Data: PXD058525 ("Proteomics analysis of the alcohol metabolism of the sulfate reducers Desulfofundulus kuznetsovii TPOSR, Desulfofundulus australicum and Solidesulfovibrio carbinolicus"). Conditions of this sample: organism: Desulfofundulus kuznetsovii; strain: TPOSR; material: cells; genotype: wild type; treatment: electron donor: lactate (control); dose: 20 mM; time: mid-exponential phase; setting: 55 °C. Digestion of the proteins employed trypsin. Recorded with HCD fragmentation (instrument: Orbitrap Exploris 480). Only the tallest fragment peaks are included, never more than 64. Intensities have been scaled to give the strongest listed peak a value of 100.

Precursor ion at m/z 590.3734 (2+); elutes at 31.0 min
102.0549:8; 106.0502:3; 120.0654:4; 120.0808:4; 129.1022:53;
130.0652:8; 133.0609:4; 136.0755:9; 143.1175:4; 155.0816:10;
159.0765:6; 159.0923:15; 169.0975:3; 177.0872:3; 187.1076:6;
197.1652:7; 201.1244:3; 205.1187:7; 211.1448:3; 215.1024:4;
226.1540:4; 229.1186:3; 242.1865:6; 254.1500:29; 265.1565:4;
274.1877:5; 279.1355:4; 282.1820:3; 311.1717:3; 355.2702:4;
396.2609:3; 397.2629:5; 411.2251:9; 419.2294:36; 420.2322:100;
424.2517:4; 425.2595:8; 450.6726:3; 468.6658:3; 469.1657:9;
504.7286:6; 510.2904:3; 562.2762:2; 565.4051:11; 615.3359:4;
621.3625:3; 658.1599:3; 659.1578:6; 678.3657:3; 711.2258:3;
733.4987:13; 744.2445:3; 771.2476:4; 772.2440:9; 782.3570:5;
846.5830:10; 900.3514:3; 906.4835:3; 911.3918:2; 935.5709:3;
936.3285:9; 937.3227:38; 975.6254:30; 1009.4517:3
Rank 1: KILPIPAIEVS (confidence 99%)
PTMs: none
Explained intensity: 17%
Bonds covered: 7 of 10
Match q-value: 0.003
Measured neutral mass: 1178.732 Da
Ion assignments: 975.6254 is b9+, 733.4987 is b7+, 565.4051 is b5+, 846.5830 is b8+, 102.0549 is E immonium, 205.1187 is y2+, 187.1076 is y2-H2O+, 242.1865 is b2+, 615.3359 is y6+, 355.2702 is b3+, 106.0502 is y1+